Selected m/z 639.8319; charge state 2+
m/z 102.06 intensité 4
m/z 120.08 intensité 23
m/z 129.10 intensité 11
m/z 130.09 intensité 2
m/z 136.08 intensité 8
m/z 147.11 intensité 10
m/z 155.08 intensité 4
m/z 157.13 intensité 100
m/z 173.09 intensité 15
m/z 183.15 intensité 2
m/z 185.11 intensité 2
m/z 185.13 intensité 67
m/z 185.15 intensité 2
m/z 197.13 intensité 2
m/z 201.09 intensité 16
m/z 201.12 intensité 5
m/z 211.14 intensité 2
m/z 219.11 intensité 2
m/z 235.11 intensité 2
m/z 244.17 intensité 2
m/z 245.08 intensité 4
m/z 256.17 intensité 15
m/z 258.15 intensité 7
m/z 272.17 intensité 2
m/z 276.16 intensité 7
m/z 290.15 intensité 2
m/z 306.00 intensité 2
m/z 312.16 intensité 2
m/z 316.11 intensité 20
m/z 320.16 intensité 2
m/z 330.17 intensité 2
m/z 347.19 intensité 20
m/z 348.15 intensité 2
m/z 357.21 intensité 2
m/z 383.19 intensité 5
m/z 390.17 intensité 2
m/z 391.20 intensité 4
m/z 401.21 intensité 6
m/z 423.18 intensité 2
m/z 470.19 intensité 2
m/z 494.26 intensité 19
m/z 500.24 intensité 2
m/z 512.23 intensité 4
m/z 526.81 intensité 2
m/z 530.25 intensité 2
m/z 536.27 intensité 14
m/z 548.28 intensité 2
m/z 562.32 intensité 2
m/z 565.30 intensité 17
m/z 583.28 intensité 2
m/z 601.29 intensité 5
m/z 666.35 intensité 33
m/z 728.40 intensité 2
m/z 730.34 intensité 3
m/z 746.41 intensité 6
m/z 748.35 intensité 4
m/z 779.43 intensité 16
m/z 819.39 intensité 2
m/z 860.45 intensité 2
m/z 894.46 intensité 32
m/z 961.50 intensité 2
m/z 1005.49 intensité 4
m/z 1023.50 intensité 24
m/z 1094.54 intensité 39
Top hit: ALAEDITAFAEK, probability 99%
Modifications: none
Theoretical neutral mass: 1277.6503 Da
Mass error: -0.8 ppm
Bonds covered: 10 of 11
Precursor neutral mass: 1277.649 Da
Stretches of unproven order: A1-L2
Peak identities: 147.11 is y1, 276.16 is y2, 347.19 is y3, 494.26 is y4, 565.30 is y5, 666.35 is y6, 779.43 is y7, 894.46 is y8, 1023.50 is y9, 1094.54 is y10, 185.13 is b2, 256.17 is b3, 500.24 is b5, 129.10 is y1-H2O, 130.09 is y1-NH3, 258.15 is y2-H2O, 330.17 is y3-NH3, 548.28 is y5-NH3, 1005.49 is y9-H2O, 157.13 is a2, 155.08 is internal TA-H2O, 173.09 is internal TA, 201.09 is internal AE, 219.11 is internal AF, 245.08 is internal ED, 290.15 is internal AFA, 316.11 is internal AED, 320.16 is internal TAF, 348.15 is internal FAE, 391.20 is internal TAFA, 401.21 is internal DITA, 102.06 is E immonium, 120.08 is F immonium
Probable co-eluting peptide: LGFTNPLPYEK/2 at m/z 639.84, with 536.27 is y4, 746.41 is y6, 860.45 is y7, 961.50 is y8

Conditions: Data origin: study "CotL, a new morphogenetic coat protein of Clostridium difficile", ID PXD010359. The biological source of the sample is Clostridioides difficile 630. Recorded for this sample: strain: 630; material: spores; extract: total spore proteins, urea 8 M. Proteolytic enzyme: trypsin. Instrument used: Q Exactive HF. Fragmentation used: HCD.